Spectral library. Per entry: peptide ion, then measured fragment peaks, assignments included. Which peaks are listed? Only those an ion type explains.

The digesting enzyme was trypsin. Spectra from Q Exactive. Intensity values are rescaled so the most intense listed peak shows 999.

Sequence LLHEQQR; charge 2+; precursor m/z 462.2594
175.120 <999> y1
697.336 <856> y5
560.282 <589> y4
110.072 <582> immonium H
364.232 <407> b3
431.237 <168> y3
199.181 <126> a2
112.088 <92> immonium R-NH3
158.092 <47> y1-NH3
Confidence in the match: very likely, 90%